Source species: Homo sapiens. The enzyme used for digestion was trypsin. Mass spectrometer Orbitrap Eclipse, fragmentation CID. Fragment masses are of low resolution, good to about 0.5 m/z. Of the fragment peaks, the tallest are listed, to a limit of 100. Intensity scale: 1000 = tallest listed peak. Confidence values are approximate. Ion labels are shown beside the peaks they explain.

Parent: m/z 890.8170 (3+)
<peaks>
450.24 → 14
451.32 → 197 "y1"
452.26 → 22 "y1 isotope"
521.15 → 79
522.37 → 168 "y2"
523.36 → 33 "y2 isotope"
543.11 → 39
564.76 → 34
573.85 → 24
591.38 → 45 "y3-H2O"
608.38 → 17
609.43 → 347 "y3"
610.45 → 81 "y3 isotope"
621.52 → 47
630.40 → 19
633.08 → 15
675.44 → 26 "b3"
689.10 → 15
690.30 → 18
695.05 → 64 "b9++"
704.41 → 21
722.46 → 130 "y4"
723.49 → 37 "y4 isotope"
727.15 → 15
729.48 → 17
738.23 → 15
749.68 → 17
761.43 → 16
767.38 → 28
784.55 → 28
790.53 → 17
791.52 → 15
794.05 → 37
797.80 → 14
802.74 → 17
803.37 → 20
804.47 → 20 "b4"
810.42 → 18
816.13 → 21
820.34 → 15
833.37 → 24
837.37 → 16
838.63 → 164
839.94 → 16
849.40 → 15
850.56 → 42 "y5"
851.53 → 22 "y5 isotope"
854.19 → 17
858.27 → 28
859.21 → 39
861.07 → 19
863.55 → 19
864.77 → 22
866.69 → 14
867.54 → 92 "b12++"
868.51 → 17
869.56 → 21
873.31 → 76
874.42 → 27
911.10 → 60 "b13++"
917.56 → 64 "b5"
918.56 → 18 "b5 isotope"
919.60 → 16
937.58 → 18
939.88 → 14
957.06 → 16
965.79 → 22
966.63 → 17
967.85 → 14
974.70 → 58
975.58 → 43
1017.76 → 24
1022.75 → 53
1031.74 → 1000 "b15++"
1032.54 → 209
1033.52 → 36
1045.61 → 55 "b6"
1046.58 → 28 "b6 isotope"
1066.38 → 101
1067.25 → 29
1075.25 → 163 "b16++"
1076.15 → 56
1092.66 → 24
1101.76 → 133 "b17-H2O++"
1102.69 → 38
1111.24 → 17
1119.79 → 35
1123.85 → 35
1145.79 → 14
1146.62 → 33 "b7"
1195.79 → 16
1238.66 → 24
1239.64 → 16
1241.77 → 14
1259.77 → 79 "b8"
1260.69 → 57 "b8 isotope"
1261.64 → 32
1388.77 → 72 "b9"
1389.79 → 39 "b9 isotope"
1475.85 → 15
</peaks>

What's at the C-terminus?
K = lysine.

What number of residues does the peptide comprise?
Peptide length = 18 residues.

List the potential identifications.
(tmtpro)-LEQEIQTLESEESQISAK(tmtpro)
Reliability: high, 99%

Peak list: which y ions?
y1, y2, y3, y4 and y5.

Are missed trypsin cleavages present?
None.